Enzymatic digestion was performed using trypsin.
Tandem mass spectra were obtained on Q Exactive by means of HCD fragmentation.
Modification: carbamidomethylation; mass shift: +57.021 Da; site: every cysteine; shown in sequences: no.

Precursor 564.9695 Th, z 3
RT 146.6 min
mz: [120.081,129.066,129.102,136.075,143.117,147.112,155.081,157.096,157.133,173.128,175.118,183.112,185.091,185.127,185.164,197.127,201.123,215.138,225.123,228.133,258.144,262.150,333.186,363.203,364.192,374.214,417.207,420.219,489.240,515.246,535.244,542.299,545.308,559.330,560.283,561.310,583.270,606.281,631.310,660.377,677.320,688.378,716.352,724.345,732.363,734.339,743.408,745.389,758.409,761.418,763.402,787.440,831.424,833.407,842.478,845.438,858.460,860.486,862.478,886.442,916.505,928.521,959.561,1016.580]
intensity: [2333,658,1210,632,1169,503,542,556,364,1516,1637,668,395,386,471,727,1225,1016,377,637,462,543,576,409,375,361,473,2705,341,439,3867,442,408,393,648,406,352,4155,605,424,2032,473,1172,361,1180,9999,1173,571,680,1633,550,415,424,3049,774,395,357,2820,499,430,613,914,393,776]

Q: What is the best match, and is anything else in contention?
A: MKSVITTVVGAADSASR
Certainty: strong, 95%

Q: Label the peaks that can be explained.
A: 175.118 -> y1, 262.150 -> y2, 333.186 -> y3, 420.219 -> y4, 535.244 -> y5, 606.281 -> y6, 677.320 -> y7, 734.339 -> y8, 833.407 -> y9, 417.207 -> y9 2+, 559.330 -> b5, 660.377 -> b6, 761.418 -> b7, 860.486 -> b8, 959.561 -> b9, 1016.580 -> b10, 542.299 -> b5-NH3, 743.408 -> b7-H2O, 842.478 -> b8-H2O, 129.066 -> GA internal, 129.102 -> VG-CO internal, 157.096 -> VG internal, 173.128 -> TV-CO internal, 183.112 -> TV-H2O internal, 197.127 -> IT-H2O internal, 201.123 -> TV internal, 215.138 -> IT internal, 228.133 -> VGA internal

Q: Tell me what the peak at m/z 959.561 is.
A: It is b9 at m/z 959.561: the first 9 residues (MKSVITTVV), charge 1+.